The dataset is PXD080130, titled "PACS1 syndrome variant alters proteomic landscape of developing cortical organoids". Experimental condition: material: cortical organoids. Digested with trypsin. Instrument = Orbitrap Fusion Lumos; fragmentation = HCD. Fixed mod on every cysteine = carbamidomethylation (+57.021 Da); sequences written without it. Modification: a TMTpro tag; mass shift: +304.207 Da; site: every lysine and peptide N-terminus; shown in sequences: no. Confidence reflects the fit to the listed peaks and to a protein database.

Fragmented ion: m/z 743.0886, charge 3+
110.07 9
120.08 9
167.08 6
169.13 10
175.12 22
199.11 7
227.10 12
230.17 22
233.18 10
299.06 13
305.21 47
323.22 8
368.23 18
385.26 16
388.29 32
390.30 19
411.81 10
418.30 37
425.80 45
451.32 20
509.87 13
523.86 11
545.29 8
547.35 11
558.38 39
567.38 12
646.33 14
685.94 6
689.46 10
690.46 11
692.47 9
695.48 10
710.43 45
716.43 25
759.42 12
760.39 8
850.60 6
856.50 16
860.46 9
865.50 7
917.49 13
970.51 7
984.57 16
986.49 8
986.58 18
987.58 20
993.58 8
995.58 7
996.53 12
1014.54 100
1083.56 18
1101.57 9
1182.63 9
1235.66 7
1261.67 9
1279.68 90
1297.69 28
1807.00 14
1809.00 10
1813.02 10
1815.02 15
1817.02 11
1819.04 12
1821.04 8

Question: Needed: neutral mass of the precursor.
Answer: Using (m/z − 1.00728) × 3, the mass is 2226.244 Da.

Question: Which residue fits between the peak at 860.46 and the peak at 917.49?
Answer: Peak-to-peak difference 57.03; matches glycine (G), residue mass 57.02.

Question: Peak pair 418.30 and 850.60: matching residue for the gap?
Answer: Delta = 432.30; match: lysine (K) with a TMTpro tag (residue mass 432.30).

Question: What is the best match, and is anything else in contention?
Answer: LKPVS[Phospho]PGTITCPLR
ID confidence: 0.99

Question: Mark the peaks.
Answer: y1+ (175.12), cleaved tag (305.21), y3-NH3+ (368.23), y3+ (385.26), a1+ (390.30), b1+ (418.30), b2++ (425.80), b4++ (523.86), y4+ (545.29), b5-H3PO4++ (558.38), y5+ (646.33), b8-H3PO4++ (685.94), parent-H3PO4+++ (710.43), y6+ (759.42), b2+ (850.60), y13-H3PO4++ (856.50), y7+ (860.46), y8+ (917.49), y9-H2O+ (996.53), y9+ (1014.54), y10-H3PO4+ (1083.56), y11-H3PO4+ (1182.63), y12-H3PO4+ (1279.68)

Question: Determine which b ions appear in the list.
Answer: b1, b2 and b4.

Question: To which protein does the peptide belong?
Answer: APC membrane recruitment protein 2 (AMER2, Q8N7J2), residues 584 to 597.

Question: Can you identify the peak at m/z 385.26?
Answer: The peak at m/z 385.26 is y3+: the last 3 residues (PLR), charge 1+.